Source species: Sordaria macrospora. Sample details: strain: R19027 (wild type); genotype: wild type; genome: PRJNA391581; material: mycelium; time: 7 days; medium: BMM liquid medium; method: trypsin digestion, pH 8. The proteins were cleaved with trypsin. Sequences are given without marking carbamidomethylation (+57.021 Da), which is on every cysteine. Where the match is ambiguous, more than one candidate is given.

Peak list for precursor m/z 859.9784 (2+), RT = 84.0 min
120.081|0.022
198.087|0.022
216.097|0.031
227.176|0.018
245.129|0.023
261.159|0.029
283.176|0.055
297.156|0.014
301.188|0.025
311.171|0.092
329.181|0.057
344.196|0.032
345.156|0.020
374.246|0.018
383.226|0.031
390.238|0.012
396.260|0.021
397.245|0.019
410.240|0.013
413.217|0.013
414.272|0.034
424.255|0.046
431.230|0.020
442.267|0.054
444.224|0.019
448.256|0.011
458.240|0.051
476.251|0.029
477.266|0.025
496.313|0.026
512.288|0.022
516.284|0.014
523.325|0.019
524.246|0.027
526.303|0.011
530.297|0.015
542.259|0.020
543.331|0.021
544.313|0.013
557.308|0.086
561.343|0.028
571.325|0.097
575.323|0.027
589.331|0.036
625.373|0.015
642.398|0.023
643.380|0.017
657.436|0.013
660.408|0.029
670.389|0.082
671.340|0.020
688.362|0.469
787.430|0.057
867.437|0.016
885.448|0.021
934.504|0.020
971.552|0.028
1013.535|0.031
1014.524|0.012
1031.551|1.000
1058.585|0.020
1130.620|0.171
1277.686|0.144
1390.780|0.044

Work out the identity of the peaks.
120.081	Imm-F
198.087	b3-18
216.097	b3
227.176	IL internal
245.129	PF internal
261.159	LF internal
301.188	a4
311.171	b4-18
329.181	b4
344.196	FVP internal
374.246	ILF internal
390.238	y4
414.272	a5
424.255	b5-18
442.267	b5
458.240	FVPN internal
477.266	y5
516.284	y10^2
542.259	PNSGSV internal
571.325	b6-18
589.331	b6
670.389	b7-18
671.340	y7-17
688.362	y7
787.430	y8
934.504	y9
1013.535	y10-18
1014.524	y10-17
1031.551	y10
1130.620	y11
1277.686	y12
1390.780	y13

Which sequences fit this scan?
GGTILFVPFVPNSGSVK (prob. 0.99)

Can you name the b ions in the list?
b3, b4, b5 and b6.

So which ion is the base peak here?
The peak at m/z 1031.551 belongs to y10, i.e. the last 10 residues (PFVPNSGSVK), charge 1+.

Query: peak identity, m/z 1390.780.
At m/z 1390.780 the ion is y13, which denotes the last 13 residues (LFVPFVPNSGSVK), charge 1+.